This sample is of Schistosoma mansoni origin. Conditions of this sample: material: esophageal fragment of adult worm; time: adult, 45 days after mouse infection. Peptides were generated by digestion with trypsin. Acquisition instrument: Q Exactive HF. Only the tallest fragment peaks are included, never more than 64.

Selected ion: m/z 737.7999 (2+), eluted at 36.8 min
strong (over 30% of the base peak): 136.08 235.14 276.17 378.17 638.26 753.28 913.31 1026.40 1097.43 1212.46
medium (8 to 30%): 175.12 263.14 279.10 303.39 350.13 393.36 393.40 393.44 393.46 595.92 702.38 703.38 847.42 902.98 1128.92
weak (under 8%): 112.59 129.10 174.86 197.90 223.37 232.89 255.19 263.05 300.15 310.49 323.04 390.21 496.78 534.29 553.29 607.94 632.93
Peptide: VYDALC(+57.02)DSC(+57.02)DTR
Confidence: firm, 99%
Modified residues: carbamidomethylation on C6 and carbamidomethylation on C9 | Monoisotopic mass: 1473.5864 Da | Error: -0.8 ppm | Intensity explained: 73% | Backbone bonds with an ion: 8 of 11 | Residues whose order the peaks leave open: V1-Y2, S8-D10
Peak annotations: imm(Y) at 136.08, y1 at 175.12, a2 at 235.14, b2 at 263.14, y2 at 276.17, int(YD) at 279.10, int(DAL) at 300.15, int(YDA) at 350.13, b3 at 378.17, y5 at 638.26, y6 at 753.28, y7 at 913.31, y8 at 1026.40, y9 at 1097.43, y10 at 1212.46